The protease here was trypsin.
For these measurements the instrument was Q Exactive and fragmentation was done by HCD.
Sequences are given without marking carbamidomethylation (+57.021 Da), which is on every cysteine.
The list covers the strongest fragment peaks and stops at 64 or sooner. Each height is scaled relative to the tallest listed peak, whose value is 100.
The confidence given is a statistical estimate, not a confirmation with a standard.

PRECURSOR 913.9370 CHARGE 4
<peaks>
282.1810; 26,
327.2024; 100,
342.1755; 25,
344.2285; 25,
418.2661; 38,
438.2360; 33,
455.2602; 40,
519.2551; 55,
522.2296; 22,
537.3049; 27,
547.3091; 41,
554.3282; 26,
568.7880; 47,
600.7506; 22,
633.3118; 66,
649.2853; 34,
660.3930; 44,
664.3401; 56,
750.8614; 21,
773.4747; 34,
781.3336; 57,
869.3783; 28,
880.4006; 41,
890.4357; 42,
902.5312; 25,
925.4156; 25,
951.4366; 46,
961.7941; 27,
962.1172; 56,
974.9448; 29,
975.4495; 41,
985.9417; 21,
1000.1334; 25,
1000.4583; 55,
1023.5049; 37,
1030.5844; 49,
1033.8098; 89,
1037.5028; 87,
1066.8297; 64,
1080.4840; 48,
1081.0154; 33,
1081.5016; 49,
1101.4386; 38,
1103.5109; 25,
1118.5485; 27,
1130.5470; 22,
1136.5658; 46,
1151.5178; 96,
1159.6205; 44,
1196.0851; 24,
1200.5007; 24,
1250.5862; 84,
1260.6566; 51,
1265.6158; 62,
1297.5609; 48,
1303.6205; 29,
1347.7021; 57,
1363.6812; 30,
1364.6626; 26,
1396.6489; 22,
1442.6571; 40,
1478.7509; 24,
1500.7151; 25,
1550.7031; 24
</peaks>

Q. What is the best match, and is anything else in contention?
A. LNVQVTDGGYSQMVDHLSHAHLVAEAVCVSMER
Match confidence: confident
Close rivals: none in contention

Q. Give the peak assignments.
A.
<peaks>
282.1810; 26 ?,
327.2024; 100 b3+,
342.1755; 25 int(NVQ),
344.2285; 25 ?,
418.2661; 38 ?,
438.2360; 33 b4-NH3+,
455.2602; 40 b4+,
519.2551; 55 ?,
522.2296; 22 y4+,
537.3049; 27 b5-NH3+,
547.3091; 41 ?,
554.3282; 26 b5+,
568.7880; 47 ?,
600.7506; 22 ?,
633.3118; 66 ?,
649.2853; 34 ?,
660.3930; 44 ?,
664.3401; 56 ?,
750.8614; 21 y13++,
773.4747; 34 ?,
781.3336; 57 y6+,
869.3783; 28 ?,
880.4006; 41 y7+,
890.4357; 42 ?,
902.5312; 25 ?,
925.4156; 25 ?,
951.4366; 46 y8+,
961.7941; 27 y26+++,
962.1172; 56 ?,
974.9448; 29 ?,
975.4495; 41 ?,
985.9417; 21 ?,
1000.1334; 25 y27+++,
1000.4583; 55 ?,
1023.5049; 37 y18++,
1030.5844; 49 ?,
1033.8098; 89 y28+++,
1037.5028; 87 ?,
1066.8297; 64 y29+++,
1080.4840; 48 y9+,
1081.0154; 33 y19++,
1081.5016; 49 ?,
1101.4386; 38 ?,
1103.5109; 25 ?,
1118.5485; 27 ?,
1130.5470; 22 y20++,
1136.5658; 46 ?,
1151.5178; 96 y10+,
1159.6205; 44 ?,
1196.0851; 24 y21++,
1200.5007; 24 ?,
1250.5862; 84 y11+,
1260.6566; 51 ?,
1265.6158; 62 ?,
1297.5609; 48 ?,
1303.6205; 29 y23++,
1347.7021; 57 ?,
1363.6812; 30 y12+,
1364.6626; 26 ?,
1396.6489; 22 ?,
1442.6571; 40 ?,
1478.7509; 24 ?,
1500.7151; 25 y13+,
1550.7031; 24 ?
</peaks>

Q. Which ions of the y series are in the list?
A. y4, y6, y7, y8, y9, y10, y11, y12, y13, y18, y19, y20, y21, y23, y26, y27, y28 and y29.

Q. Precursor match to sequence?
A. From the calculated m/z, 913.9381, an error of -1.2 ppm follows.

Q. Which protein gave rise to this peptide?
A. Lipoxygenase domain-containing protein (NEMVEDRAFT_v1g19046, A7T2W7), residues 20 to 52.

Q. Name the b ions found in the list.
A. b3, b4 and b5.